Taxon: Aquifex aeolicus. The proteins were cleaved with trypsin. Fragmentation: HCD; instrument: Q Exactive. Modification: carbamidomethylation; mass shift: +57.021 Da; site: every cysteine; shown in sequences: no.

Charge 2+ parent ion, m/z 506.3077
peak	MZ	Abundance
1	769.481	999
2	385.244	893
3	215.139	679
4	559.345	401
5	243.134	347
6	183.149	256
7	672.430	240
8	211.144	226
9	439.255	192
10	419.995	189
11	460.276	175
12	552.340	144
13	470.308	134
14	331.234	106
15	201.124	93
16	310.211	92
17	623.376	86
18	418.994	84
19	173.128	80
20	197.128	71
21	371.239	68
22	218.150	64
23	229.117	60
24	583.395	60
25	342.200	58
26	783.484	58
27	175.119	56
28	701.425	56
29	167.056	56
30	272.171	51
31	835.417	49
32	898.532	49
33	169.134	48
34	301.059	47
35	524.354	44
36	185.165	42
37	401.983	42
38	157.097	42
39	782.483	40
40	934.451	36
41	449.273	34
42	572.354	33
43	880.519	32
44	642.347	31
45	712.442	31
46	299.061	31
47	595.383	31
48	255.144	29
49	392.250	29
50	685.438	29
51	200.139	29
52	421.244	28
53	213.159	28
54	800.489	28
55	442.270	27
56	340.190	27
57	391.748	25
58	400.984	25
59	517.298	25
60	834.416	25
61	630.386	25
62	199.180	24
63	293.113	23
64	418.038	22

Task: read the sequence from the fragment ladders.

Precursor at m/z 506.3077 and 2+, hence neutral mass 1010.601 Da.

Beginning at water plus a proton (19.018), read the y ions from the C-terminus:
y2 218.150: +199.132 = a gap that could be A + K
y3 331.234: +113.084 = L/I
y4 460.276: +129.042 = E
y5 559.345: +99.069 = V
y6 672.430: +113.085 = L/I
y7 769.481: +97.051 = P
y8 898.532: +129.051 = E
Taking the last y ion from MH+ leaves 113.08 = L/I

For the b series, read from the N-terminus and start from a proton (1.007):
b2 243.134: +242.127 = a gap that could be E + L/I, or K + N
b3 340.190: +97.056 = P
b5 552.340: +212.150 = a gap that could be L/I + V

Together the steps give LEPLVEL(199.132 Da), with each open stretch written as its mass. Each L may be isoleucine.

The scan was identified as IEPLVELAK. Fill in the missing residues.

Gap 199.132 -> AK (199.132)
Peptide mass: 1010.601 Da (calculated).

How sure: confident, 99%
Ions assigned: y7 at 769.48 | y7(2+) at 385.24 | a2 at 215.14 | y5 at 559.35 | b2 at 243.13 | internal PL-28 at 183.15 | y6 at 672.43 | internal PL at 211.14 | internal EPLV at 439.26 | y4 at 460.28 | b5 at 552.34 | y3 at 331.23 | y2-17 at 201.12 | internal PLV at 310.21 | internal PLVELA at 623.38 | y2 at 218.15 | internal VE at 229.12 | internal LVE at 342.20 | y8 at 898.53 | internal LV-28 at 185.17 | y8-18 at 880.52 | y2-18 at 200.14 | internal LV at 213.16 | y4-18 at 442.27 | b3 at 340.19